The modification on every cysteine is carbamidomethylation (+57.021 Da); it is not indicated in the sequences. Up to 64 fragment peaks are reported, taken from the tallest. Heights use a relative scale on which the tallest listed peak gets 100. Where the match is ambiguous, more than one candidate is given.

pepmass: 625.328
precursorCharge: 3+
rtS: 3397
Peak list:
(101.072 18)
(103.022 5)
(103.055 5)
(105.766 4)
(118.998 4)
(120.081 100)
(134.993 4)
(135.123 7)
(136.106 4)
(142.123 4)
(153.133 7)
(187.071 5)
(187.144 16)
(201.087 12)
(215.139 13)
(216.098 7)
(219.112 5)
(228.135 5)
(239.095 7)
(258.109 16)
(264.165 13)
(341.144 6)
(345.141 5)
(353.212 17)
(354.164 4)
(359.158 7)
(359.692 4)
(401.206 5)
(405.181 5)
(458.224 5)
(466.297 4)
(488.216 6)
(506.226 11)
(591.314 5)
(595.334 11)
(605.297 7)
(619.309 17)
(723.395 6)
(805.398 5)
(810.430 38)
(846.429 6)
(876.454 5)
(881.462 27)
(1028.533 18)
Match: ITGEAFVQFASQELAEK[Label:13C(6)] [confident, 99%]
Modified residues: a heavy SILAC label on K17 | Chemical formula: C78[13C]6H130N20O28 | Calculated monoisotopic mass: 1872.9565 Da | Matched intensity: 82% | Source protein: Heterogeneous nuclear ribonucleoprotein F (Hnrnpf, Q9Z2X1) | Location: 151-167 | Taxon: Mus musculus | Neutral mass: 1872.962 Da | Order not fixed by the main ion series: I1-T2, G3-E4, A5-F6, V7-Q8, A15-E16
Annotated peaks: 101.072 (imm. Q), 120.081 (imm. F), 135.123 (y1-H2O), 136.106 (y1-NH3), 153.133 (y1), 187.071 (internal-GE), 187.144 (a2), 201.087 (internal-EA), 215.139 (b2), 216.098 (internal-SQ), 219.112 (internal-AF), 228.135 (internal-VQ), 258.109 (internal-QE), 264.165 (y2-H2O), 345.141 (internal-SQE), 353.212 (y3), 359.158 (internal-TGEA), 401.206 (b4), 458.224 (internal-SQEL), 466.297 (y4), 591.314 (a6), 595.334 (y5), 619.309 (b6), 723.395 (y6), 810.430 (y7), 846.429 (b8), 881.462 (y8), 1028.533 (y9)

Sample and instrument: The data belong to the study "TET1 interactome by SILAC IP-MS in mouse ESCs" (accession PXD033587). In terms of species, the sample is from Mus musculus. Conditions of this sample: material: embryonic stem cells; silac mix: Tet1 FLAG IP (light) vs empty vector IP (heavy). The digesting enzyme was trypsin. Data were collected with HCD fragmentation on LTQ Orbitrap Velos.